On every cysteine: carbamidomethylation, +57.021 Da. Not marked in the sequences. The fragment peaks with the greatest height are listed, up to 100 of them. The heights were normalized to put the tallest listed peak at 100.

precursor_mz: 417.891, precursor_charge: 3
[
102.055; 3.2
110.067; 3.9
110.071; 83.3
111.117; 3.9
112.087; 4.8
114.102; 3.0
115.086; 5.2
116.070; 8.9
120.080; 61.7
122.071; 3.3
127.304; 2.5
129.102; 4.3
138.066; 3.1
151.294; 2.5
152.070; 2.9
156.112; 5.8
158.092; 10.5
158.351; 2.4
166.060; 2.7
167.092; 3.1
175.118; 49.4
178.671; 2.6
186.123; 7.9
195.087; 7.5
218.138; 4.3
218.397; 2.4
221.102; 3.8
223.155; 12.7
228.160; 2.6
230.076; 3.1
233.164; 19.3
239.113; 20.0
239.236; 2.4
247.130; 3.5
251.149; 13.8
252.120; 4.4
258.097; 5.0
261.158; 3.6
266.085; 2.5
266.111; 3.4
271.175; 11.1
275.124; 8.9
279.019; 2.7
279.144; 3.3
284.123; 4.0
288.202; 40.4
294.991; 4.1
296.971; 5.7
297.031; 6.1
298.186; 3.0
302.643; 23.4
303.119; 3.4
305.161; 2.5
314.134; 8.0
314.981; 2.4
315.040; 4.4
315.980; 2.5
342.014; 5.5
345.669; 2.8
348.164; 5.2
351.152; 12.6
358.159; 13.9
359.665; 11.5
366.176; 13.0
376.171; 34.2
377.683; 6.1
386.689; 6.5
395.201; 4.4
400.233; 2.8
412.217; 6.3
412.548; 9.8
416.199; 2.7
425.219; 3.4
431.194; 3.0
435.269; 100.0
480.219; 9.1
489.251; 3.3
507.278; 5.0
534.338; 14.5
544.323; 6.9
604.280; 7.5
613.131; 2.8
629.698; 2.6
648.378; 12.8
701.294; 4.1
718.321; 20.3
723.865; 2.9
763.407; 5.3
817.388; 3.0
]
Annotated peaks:
175.118	y1 +R
288.202	y2 +I
435.269	y3 +F
218.138	y3++
534.338	y4 +V
648.378	y5 +N
763.407	y6 +D
507.278	y8++ +HL
239.113	b2 +TH
376.171	b3 +H
489.251	b4 +L
604.280	b5 +D
302.643	b5++
718.321	b6 +N
359.665	b6++
817.388	b7 +V
158.092	y1-NH3
271.175	y2-NH3
221.102	b2-H2O
358.159	b3-H2O
701.294	b6-NH3
351.152	b6-NH3++
412.217	precursor-NH3+++
223.155	internal HL-CO
230.076	internal DN
233.164	internal FI-CO
247.130	internal HH-CO
251.149	internal HL
261.158	internal FI
275.124	internal HH
366.176	internal HLD
480.219	internal HLDN
110.071	imm H
112.087	imm R-NH3
120.080	imm F
Potential peptides:
1) THHLDNVFIR (99%)
Molecular formula: C56H86N18O15
Bonds covered: 8 of 9
Measured neutral mass: 1250.651 Da
Order taken from the database: T1-H2

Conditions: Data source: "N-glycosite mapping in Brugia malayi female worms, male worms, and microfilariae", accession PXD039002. The sample under study is from Brugia malayi. Experimental condition: material: whole worms; time: adult male; treatment: PNGase F deglycosylation in 18O water; extract: total tryptic peptides (no enrichment). Digestion protease: trypsin. Analysis was carried out on Q Exactive.